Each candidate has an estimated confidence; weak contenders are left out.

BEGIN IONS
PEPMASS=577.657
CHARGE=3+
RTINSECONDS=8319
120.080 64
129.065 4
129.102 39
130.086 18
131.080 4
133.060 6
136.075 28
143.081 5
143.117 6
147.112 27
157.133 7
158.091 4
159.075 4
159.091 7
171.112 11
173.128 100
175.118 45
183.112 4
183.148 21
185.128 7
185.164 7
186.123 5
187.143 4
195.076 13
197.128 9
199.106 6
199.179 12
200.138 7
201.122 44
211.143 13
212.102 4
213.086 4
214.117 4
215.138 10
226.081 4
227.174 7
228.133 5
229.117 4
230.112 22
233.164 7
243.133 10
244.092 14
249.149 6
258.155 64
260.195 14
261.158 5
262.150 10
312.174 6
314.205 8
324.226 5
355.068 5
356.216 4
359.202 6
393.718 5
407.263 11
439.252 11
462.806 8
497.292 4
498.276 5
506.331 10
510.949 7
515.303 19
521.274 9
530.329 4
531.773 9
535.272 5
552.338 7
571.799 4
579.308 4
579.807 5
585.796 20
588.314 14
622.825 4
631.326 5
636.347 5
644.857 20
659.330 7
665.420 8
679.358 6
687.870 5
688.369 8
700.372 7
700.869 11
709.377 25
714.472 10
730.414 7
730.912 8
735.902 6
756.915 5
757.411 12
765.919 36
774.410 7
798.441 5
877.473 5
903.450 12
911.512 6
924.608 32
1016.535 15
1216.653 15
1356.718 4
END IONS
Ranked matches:
1. SLLELLFERDPSRR: firm
PTMs: none; Chemical formula: C76H127N23O23; Monoisotopic mass: 1729.9475 Da; Explained intensity: 50%; Backbone bonds with an ion: 9 of 13; Protein: Protein kinase C (PRKCD, A0A671V8W0); Residues: 590-603; Species: Sparus aurata
Labelled peaks:
- imm. F, 120.080
- y1-NH3, 158.091
- a2, 173.128
- y1, 175.118
- b2-H2O, 183.112
- internal LL-CO, 199.179
- b2, 201.122
- internal DP, 213.086
- internal LE-CO, 215.138
- internal LL, 227.174
- internal LF-CO, 233.164
- internal LE, 243.133
- y4-H2O(2+), 249.149
- y4(2+), 258.155
- internal LF, 261.158
- b3, 314.205
- internal LLE, 356.216
- y6(2+), 393.718
- y4-H2O, 497.292
- y4-NH3, 498.276
- y12(3+), 510.949
- y4, 515.303
- y8(2+), 531.773
- y9-H2O(2+), 579.308
- y9-NH3(2+), 579.807
- y9(2+), 588.314
- y10-NH3(2+), 636.347
- y10(2+), 644.857
- y11-H2O(2+), 700.372
- b12(2+), 700.869
- y11(2+), 709.377
- y12-H2O(2+), 756.915
- y12-NH3(2+), 757.411
- y12(2+), 765.919
- b10, 1216.653

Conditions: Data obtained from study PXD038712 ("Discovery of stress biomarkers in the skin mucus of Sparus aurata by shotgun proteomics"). Taxonomy: Sparus aurata. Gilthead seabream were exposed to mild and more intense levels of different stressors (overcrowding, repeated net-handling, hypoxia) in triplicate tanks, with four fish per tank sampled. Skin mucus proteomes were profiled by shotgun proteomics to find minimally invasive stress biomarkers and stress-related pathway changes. Peptides were produced with trypsin as the protease. Which instrument? Q Exactive.